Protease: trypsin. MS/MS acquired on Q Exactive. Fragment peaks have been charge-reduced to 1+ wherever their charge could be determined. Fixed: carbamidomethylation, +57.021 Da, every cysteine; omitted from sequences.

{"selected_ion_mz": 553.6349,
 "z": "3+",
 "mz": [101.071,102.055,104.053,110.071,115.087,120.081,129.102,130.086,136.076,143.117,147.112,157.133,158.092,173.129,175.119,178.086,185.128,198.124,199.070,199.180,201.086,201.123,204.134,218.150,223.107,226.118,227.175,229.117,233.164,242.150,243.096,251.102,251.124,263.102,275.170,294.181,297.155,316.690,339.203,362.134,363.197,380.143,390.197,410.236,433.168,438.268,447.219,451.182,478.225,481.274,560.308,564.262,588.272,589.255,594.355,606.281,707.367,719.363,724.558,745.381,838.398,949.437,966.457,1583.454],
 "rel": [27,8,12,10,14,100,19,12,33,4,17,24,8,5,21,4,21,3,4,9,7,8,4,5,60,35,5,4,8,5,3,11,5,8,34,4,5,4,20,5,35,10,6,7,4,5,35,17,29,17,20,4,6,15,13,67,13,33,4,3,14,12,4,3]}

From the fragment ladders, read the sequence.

The precursor ion at m/z 553.6349 carries charge 3+, so its neutral mass is 1657.883 Da.

y ions: C-terminus first, starting mass water plus a proton (19.018):
y1 147.112: +128.094 = K
y2 218.150: +71.038 = A
y3 275.170: +57.020 = G
y4 390.197: +115.027 = D
y5 447.219: +57.022 = G
y6 560.308: +113.089 = L/I
y7 707.367: +147.059 = F
y8 838.398: +131.031 = M
y9 966.457: +128.059 = Q
Difference between MH+ and the last y ion: 692.43 = a gap, not read here

Take a proton (1.007) as the start and read the b series from the N-terminus:
b2 185.128: +184.121 = a gap that fits A + L/I (order open)
b(n) 481.274: +296.146 = a gap, not read here
b(n) 594.355: +113.081 = L/I

Across the two ladders, b 594.355 to the complement of y 966.457: 99.09 = V

Together the steps give [gap 184.121][gap 296.146]LVQMFLGDGAK, with each open stretch written as its mass. I and L are not distinguished.

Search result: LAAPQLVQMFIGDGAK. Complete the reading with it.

184.121 = LA (calculated 184.121)
296.146 = APQ (calculated 296.148)
Peptide mass: 1657.886 Da (calculated).

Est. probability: 0.99
Assigned peaks:
* 120.081 = immonium F
* 447.219 = y_5
* 275.170 = y_3
* 101.071 = immonium Q
* 157.133 = a_2
* 185.128 = b_2
* 339.203 = internal-PQL
* 560.308 = y_6
* 129.102 = y_1-H2O
* 147.112 = y_1
* 481.274 = b_5
* 838.398 = y_8
* 594.355 = b_6
* 707.367 = y_7
* 130.086 = y_1-NH3
* 949.437 = y_9-NH3
* 104.053 = immonium M
* 201.123 = y_2-NH3
* 410.236 = internal-APQL
* 390.197 = y_4
* 218.150 = y_2
* 297.155 = internal-APQ
* 438.268 = internal-PQLV
* 966.457 = y_9